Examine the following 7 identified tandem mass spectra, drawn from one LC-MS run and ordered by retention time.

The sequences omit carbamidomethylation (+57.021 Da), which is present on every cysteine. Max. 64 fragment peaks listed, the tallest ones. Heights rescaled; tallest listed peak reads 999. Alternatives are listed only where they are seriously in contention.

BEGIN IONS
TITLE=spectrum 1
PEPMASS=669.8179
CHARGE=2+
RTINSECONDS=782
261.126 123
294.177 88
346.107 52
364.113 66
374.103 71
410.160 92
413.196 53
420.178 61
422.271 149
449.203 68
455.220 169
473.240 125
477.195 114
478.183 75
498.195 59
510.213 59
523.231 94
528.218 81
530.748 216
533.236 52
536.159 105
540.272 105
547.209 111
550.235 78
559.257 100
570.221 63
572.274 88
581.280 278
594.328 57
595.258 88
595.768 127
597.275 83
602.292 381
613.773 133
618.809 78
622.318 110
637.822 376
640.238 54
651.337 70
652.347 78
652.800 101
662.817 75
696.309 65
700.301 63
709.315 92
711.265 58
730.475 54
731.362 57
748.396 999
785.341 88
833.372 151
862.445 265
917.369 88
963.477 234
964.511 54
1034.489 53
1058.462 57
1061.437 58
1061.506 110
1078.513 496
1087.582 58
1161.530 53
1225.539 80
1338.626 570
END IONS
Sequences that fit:
1. LM[Oxidation]DTNPNDKFK [confident, 99%]
Mods: oxidation on M2
Calculated monoisotopic mass: 1337.6286 Da
Mass error: -5.5 ppm
Bond coverage: 8 of 10
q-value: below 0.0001
Observed mass: 1337.621 Da
What each peak is: 261.126 [b2], 294.177 [y2], 364.113 [int M[Oxidation]DT], 413.196 [b4-CH4SO], 422.271 [y3], 449.203 [a4], 455.220 [int PNDK], 473.240 [y8-H2O 2+], 477.195 [b4], 523.231 [b9 2+], 530.748 [y9-H2O 2+], 602.292 [int PNDKF], 651.337 [y5], 731.362 [y6-NH3], 748.396 [y6], 862.445 [y7], 917.369 [b8], 963.477 [y8], 1061.506 [y9-NH3], 1078.513 [y9], 1225.539 [y10], 1338.626 [precursor]

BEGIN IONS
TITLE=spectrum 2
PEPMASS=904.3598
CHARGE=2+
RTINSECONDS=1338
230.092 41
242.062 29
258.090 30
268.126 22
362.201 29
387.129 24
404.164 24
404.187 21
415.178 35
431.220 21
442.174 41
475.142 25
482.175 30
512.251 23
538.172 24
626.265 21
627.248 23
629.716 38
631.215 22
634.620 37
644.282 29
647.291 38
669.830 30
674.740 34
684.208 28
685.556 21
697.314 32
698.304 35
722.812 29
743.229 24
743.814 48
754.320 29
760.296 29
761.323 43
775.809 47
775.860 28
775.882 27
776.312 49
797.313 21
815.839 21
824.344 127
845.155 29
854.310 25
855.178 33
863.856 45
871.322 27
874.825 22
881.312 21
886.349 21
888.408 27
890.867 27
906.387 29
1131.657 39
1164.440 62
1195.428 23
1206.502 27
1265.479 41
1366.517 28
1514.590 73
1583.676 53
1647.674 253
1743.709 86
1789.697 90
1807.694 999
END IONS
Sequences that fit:
1. CPPSTTCCFM[Oxidation]TSSQK [confident, 99%]
Mods: oxidation on M10
Calculated monoisotopic mass: 1806.7045 Da
Mass error: +0.3 ppm
Bond coverage: 7 of 14
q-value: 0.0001
Observed mass: 1806.705 Da
What each peak is: 230.092 [a2], 258.090 [b2], 362.201 [y3], 431.220 [y4-H2O], 442.174 [b4], 626.265 [b6-H2O], 644.282 [b6], 697.314 [y6], 743.814 [y13-CH4SO 2+], 775.809 [y13 2+], 776.312 [y13 2+ M+1], 815.839 [y14-NH3 2+], 824.344 [y14 2+], 1164.440 [y9], 1265.479 [y10], 1366.517 [y11], 1583.676 [y14-CH4SO], 1647.674 [y14], 1807.694 [precursor]

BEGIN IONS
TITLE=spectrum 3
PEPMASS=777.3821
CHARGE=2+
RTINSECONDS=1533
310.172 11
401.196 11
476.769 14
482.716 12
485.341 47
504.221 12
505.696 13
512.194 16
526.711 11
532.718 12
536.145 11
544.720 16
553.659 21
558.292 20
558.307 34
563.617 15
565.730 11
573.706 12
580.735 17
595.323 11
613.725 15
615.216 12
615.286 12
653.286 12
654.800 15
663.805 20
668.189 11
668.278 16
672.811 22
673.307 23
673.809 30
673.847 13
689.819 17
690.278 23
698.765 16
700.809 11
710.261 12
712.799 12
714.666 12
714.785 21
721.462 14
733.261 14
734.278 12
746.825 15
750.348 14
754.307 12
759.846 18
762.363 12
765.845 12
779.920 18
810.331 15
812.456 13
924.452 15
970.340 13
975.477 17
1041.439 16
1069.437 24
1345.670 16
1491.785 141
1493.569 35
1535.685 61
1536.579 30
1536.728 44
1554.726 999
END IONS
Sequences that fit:
1. DLEEDHACVPLKK [probable, 90%]
Mods: only the fixed ones
Calculated monoisotopic mass: 1552.7555 Da
Mass error: -3.8 ppm
Bond coverage: 4 of 12
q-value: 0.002
Observed mass: 1552.750 Da
What each peak is: 476.769 [y8 2+], 485.341 [y4], 654.800 [y11-NH3 2+], 810.331 [b7], 970.340 [b8], 1069.437 [b9]

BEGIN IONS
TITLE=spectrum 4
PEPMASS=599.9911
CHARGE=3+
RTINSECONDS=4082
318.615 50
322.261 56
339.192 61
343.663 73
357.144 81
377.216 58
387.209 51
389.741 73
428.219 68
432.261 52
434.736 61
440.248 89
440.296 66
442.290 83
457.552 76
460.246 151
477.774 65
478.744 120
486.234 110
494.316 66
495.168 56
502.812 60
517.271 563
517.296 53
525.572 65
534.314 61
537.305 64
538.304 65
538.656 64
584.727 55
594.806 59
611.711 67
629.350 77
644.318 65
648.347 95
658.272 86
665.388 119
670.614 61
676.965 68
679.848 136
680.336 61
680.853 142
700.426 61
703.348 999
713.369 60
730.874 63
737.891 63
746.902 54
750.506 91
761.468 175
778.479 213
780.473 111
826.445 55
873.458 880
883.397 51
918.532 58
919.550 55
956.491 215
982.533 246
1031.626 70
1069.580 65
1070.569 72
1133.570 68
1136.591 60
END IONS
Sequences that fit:
1. KLPTPQLM[Oxidation]GLWGEGVR [confident, 99%]
Mods: oxidation on M8
Calculated monoisotopic mass: 1796.9607 Da
Mass error: -5.1 ppm
Bond coverage: 8 of 15
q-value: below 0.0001
Observed mass: 1796.951 Da
What each peak is: 343.663 [y6-NH3 2+], 389.741 [b7 2+], 428.219 [y8-H2O 2+], 440.248 [int TPQL], 460.246 [y4], 486.234 [int PQLM[Oxidation]], 517.271 [y5], 665.388 [b6], 679.848 [y12 2+], 703.348 [y6], 778.479 [b7], 873.458 [y8], 918.532 [b9-CH4SO], 956.491 [y9-CH4SO], 982.533 [b9], 1031.626 [b10-CH4SO], 1069.580 [y10-CH4SO], 1133.570 [y10]

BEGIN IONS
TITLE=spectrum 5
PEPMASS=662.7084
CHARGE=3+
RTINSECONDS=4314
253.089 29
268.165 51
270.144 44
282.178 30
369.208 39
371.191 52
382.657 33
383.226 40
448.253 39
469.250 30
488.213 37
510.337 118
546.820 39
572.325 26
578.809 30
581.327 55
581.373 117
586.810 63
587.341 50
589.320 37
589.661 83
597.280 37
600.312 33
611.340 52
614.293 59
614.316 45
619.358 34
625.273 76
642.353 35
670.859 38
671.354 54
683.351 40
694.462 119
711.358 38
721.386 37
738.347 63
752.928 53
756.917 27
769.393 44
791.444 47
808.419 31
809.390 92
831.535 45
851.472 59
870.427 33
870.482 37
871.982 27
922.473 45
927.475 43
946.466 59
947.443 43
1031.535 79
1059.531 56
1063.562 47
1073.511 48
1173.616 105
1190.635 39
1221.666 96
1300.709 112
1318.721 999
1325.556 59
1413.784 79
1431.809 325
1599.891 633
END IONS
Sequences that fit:
1. AITTPALPENFHLAHLLK [confident, 99%]
Mods: none
Calculated monoisotopic mass: 1985.1098 Da
Mass error: -3.2 ppm
Bond coverage: 9 of 17
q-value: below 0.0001
Observed mass: 1985.103 Da
What each peak is: 268.165 [b3-H2O], 270.144 [int TPA], 282.178 [int PAL], 369.208 [b4-H2O], 371.191 [int TTPA], 383.226 [int TPAL], 488.213 [int PENF], 510.337 [y4], 546.820 [y9 2+], 581.373 [y5], 611.340 [y10 2+], 625.273 [int PENFH], 694.462 [y6], 791.444 [y14-H2O 2+], 831.535 [y7], 1221.666 [y10], 1300.709 [y11-H2O], 1318.721 [y11], 1413.784 [y12-H2O], 1431.809 [y12], 1599.891 [y14]

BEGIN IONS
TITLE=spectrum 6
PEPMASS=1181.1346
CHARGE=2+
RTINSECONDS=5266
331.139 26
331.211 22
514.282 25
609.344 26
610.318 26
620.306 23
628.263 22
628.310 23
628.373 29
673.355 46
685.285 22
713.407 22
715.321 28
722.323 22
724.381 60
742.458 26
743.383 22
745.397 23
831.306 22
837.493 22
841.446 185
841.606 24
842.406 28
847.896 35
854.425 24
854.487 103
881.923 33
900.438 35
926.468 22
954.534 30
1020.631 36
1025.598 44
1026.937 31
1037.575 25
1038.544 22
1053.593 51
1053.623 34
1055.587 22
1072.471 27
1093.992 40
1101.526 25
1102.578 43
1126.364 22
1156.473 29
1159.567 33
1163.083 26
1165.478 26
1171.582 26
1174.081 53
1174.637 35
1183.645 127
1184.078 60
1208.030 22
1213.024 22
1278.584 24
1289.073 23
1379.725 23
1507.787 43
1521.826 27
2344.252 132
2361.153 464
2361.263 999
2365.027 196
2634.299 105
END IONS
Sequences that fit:
1. GLLETLNLQAEPQLPAGGLDGVR [probable, 90%]
Mods: none
Calculated monoisotopic mass: 2360.2700 Da
Mass error: -6.5 ppm
Bond coverage: 8 of 22
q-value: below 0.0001
Observed mass: 2360.255 Da
What each peak is: 331.211 [y3], 514.282 [b5], 673.355 [y7], 724.381 [b7-NH3], 745.397 [y15-H2O 2+], 841.446 [y9], 854.487 [b8], 954.534 [y10], 1025.598 [a10], 1053.593 [b10], 1379.725 [y14], 1507.787 [y15], 2361.263 [precursor]

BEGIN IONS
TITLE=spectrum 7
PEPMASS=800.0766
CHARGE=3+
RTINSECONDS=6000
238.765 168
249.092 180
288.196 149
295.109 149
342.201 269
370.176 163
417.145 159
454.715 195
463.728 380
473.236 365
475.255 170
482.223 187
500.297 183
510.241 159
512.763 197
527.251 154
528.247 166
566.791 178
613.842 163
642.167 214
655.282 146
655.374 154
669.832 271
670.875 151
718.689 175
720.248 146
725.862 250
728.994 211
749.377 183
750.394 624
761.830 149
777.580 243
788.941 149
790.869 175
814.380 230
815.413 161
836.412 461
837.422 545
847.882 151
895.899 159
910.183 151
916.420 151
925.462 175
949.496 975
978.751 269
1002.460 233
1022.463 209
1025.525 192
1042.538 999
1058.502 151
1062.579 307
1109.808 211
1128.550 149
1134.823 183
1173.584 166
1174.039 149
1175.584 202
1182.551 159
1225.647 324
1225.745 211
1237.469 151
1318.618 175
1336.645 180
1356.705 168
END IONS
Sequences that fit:
1. LVEGLDQSTVMYLISYIYYK [probable, 90%]
Mods: none
Calculated monoisotopic mass: 2397.2178 Da
Mass error: -4.1 ppm
Bond coverage: 8 of 19
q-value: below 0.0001
Observed mass: 2397.208 Da
What each peak is: 342.201 [b3], 473.236 [y3], 475.255 [y7 2+], 527.251 [int SYIY], 669.832 [y10-H2O 2+], 749.377 [y5], 836.412 [y6], 925.462 [b9-H2O], 949.496 [y7], 1025.525 [b10-NH3], 1042.538 [b10], 1062.579 [y8], 1173.584 [b11], 1225.647 [y9], 1318.618 [b12-H2O], 1336.645 [b12], 1356.705 [y10]

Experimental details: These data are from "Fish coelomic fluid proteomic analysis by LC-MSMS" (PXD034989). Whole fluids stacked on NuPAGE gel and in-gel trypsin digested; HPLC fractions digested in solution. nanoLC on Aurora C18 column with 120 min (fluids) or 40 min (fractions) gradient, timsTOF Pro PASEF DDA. Digestion: trypsin. The instrument was timsTOF Pro.